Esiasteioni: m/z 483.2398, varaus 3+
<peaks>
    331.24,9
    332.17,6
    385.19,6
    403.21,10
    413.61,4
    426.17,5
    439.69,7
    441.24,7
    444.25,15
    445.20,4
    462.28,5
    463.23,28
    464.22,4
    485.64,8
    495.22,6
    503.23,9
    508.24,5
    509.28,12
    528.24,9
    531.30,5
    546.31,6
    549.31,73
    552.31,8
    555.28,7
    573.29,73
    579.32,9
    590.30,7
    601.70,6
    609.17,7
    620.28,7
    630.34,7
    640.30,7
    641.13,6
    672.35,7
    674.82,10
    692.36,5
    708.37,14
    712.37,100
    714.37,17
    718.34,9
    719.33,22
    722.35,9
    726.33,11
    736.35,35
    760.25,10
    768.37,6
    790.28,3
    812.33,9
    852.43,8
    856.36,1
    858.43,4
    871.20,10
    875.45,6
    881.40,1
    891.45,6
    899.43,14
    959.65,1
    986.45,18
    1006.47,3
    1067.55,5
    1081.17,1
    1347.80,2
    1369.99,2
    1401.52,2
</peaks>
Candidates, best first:
- KSEVEYYSMLAK (prob. 0.90)
Chemical formula: C65H102N14O21S; Calculated monoisotopic mass: 1446.7065 Da; Explained intensity: 53%; Source protein: 60S ribosomal protein L30 (L914_18857, W2FTT6); Taxon: Phytophthora nicotianae; Precursor neutral mass: 1446.698 Da; Residues whose order the peaks leave open: K1-V4, L10-K12
Peak labels:
331.24,y3
462.28,y4
549.31,y5
712.37,y6
875.45,y7
444.25,b4
573.29,b5
736.35,b6
899.43,b7
986.45,b8
531.30,y5-H2O
555.28,b5-H2O
718.34,b6-H2O
719.33,b6-NH3
881.40,b7-H2O

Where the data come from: This one is from Phytophthora nicotianae. Sample details: material: zoospore flagella membrane fraction; time: zoospore stage; medium: V8 liquid medium, then 2% water agar for 7 days, zoospores released in water; extract: membrane-enriched (Mem-PER), SDS-PAGE gel band in-gel tryptic digest. The proteins were cleaved with trypsin. Acquisition was done on timsTOF Pro.